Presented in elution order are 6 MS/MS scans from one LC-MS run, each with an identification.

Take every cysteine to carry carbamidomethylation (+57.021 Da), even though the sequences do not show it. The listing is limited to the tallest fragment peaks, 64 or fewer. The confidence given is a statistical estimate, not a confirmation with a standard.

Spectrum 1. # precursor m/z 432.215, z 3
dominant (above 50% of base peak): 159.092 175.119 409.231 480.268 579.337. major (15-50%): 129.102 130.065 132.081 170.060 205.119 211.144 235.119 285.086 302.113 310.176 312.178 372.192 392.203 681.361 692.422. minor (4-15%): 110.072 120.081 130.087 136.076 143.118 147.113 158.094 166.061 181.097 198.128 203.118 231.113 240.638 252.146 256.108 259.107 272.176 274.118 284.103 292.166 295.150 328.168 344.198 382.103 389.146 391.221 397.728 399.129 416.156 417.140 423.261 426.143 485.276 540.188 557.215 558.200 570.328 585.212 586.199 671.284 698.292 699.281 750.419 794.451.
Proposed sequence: WDN[Deamidated]WIVAPHR [near certain]
Elemental formula: C61H83N17O15
Bond coverage: 8 of 9
Source protein: Growth/differentiation factor 9 (GDF9, O60383)
Annotation: 409.231 is y3 | 579.337 is y5 | 480.268 is y4 | 175.119 is y1 | 159.092 is immonium W | 205.119 is y3^2 | 235.119 is PH internal | 302.113 is b2 | 692.422 is y6 | 312.178 is y2 | 392.203 is y3-17 | 274.118 is a2 | 586.199 is b4-17 | 110.072 is immonium H | 295.150 is y2-17 | 284.103 is b2-18 | 417.140 is b3 | 585.212 is b4-18 | 699.281 is b5-17 | 391.221 is y3-18 | 158.094 is y1-17 | 399.129 is b3-18 | 389.146 is a3 | 698.292 is b5-18 | 240.638 is y4^2

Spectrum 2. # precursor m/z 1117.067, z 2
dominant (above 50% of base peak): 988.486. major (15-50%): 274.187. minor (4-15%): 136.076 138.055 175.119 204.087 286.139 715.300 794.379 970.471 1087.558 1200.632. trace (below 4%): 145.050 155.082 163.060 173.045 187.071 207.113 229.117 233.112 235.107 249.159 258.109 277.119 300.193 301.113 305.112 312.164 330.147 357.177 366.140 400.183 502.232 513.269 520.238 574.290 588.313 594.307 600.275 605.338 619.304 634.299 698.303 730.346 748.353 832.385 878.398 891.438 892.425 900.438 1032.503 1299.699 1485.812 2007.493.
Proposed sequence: GEVAYIDGQVLVPPGYGQDVR at M+1 [very likely]
Elemental formula: C100H154N26O32
Bond coverage: 14 of 20
Source protein: Multifunctional protein CAD (CAD, P27708)
Annotation: 988.486 is y9 | 274.187 is y2 | 794.379 is y7 | 970.471 is y9-18 | 136.076 is immonium Y | 1087.558 is y10 | 1200.632 is y11 | 286.139 is b3 | 175.119 is y1 | 357.177 is b4 | 574.290 is y5 | 891.438 is y8 | 207.113 is AY-28 internal | 1032.503 is b10 | 229.117 is EV internal | 1299.699 is y12 | 730.346 is b7-18 | 301.113 is DGQ internal | 187.071 is b2 | 520.238 is b5 | 600.275 is PPGYGQ internal | 748.353 is b7 | 235.107 is AY internal | 502.232 is b5-18 | 400.183 is DGQV internal | 155.082 is PG internal

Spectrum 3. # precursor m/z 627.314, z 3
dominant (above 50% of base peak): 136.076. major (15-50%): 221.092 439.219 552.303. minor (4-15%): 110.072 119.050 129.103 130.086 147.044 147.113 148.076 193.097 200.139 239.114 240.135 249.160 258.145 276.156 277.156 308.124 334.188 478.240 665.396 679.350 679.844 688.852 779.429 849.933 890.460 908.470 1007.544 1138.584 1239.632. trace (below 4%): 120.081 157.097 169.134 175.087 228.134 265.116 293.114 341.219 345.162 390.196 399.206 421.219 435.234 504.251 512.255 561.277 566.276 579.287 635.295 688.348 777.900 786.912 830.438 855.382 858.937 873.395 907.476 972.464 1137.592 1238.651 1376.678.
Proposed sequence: YGSPVHTMVQ[Deamidated]NIIYEK [very likely]
Elemental formula: C85H130N20O26S
Bond coverage: 14 of 15
Source protein: Growth/differentiation factor 9 (GDF9, O60383)
Annotation: 136.076 is immonium Y | 439.219 is y3 | 221.092 is b2 | 552.303 is y4 | 258.145 is y2-18 | 679.844 is y11-18^2 | 110.072 is immonium H | 147.113 is y1 | 779.429 is y6 | 276.156 is y2 | 129.103 is y1-18 | 193.097 is a2 | 1239.632 is y10 | 908.470 is y7 | 1138.584 is y9 | 1007.544 is y8 | 130.086 is y1-17 | 688.852 is y11^2 | 308.124 is b3 | 665.396 is y5 | 849.933 is y15-18^2 | 239.114 is HT internal | 277.156 is IY internal | 890.460 is y7-18 | 249.160 is IY-28 internal | 334.188 is PVH internal | 200.139 is NI-28 internal | 786.912 is y13^2 | 265.116 is YE-28 internal | 228.134 is NI internal | 341.219 is NII internal | 561.277 is y9-17^2 | 293.114 is YE internal | 858.937 is y15^2 | 873.395 is b8 | 1376.678 is y11 | 855.382 is b8-18 | 972.464 is b9 | 504.251 is b5 | 421.219 is SPVH internal | 566.276 is PVHTM internal | 777.900 is y13-18^2 | 435.234 is PVHT internal

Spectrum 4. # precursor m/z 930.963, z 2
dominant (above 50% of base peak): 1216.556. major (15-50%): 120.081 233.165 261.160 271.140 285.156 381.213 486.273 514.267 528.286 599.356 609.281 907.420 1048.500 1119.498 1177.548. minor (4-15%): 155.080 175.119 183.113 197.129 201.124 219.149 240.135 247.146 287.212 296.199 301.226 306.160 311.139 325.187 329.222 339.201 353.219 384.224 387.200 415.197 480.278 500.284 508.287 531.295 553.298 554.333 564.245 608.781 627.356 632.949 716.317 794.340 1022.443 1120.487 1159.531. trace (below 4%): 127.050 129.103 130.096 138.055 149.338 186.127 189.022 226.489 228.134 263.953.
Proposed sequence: LFVGNLPPDITEEEMR at M+1 [very likely]
Elemental formula: C82H130N20O27S
Bond coverage: 10 of 15
Source protein: Non-POU domain-containing octamer-binding protein (NONO, Q15233)
Annotation: 1216.556 is y10 | 1119.498 is y9 | 233.165 is a2 | 271.140 is VGN internal | 907.420 is y7 | 285.156 is GNL internal | 514.267 is b5-17 | 261.160 is b2 | 120.081 is immonium F | 609.281 is y10^2 isotope | 608.781 is y10^2 | 306.160 is y2 | 564.245 is y4 | 1022.443 is y8 | 384.224 is VGNL internal | 325.187 is NLP internal | 175.119 is y1 | 627.356 is b6-17 | 531.295 is b5 | 794.340 is y6 | 219.149 is FV-28 internal | 247.146 is FV internal | 228.134 is NL internal

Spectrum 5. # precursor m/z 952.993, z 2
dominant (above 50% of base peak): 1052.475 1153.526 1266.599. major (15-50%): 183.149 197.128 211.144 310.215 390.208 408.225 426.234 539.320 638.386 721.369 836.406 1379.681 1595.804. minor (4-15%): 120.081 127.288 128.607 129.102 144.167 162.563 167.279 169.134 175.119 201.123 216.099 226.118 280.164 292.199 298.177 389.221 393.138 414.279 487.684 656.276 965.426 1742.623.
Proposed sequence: VPLSQLLTSEDMTVSQR at M+1 [very likely]
Elemental formula: C80H138N22O29S
Bond coverage: 11 of 16
Source protein: Extended synaptotagmin-2 (ESYT2, A0FGR8)
Annotation: 1153.526 is y10 | 1266.599 is y11 | 1052.475 is y9 | 721.369 is y6 | 1379.681 is y12 | 426.234 is PLSQ internal | 211.144 is PL internal | 539.320 is PLSQL internal | 390.208 is y3 | 310.215 is b3 | 183.149 is PL-28 internal | 638.386 is b6 | 197.128 is b2 | 836.406 is y7 | 216.099 is SQ internal | 201.123 is LS internal | 965.426 is y8 | 298.177 is PLS internal | 175.119 is y1 | 280.164 is PLS-18 internal | 169.134 is a2 | 292.199 is b3-18

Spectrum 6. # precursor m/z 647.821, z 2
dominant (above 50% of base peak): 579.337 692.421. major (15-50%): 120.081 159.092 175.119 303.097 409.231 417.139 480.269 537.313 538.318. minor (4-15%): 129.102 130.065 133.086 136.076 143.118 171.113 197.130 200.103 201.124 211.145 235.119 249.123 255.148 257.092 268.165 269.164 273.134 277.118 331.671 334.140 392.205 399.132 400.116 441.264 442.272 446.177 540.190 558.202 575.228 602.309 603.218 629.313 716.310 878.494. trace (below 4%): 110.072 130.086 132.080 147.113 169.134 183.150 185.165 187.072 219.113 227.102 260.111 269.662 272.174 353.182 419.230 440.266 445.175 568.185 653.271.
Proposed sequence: WDN[Deamidated]WIVAPHR [near certain]
Elemental formula: C61H83N17O15
Bond coverage: 6 of 9
Source protein: Growth/differentiation factor 9 (GDF9, O60383)
Annotation: 579.337 is y5 | 692.421 is y6 | 480.269 is y4 | 175.119 is y1 | 409.231 is y3 | 417.139 is b3 | 159.092 is immonium W | 603.218 is b4 | 575.228 is a4 | 399.132 is b3-18 | 392.205 is y3-17 | 143.118 is VA-28 internal | 235.119 is PH internal | 878.494 is y7 | 716.310 is b5 | 171.113 is VA internal | 268.165 is VAP internal | 400.116 is b3-17 | 110.072 is immonium H

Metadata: The origin of the sample is Homo sapiens. The proteins underwent trypsin digestion. Fragmented using HCD.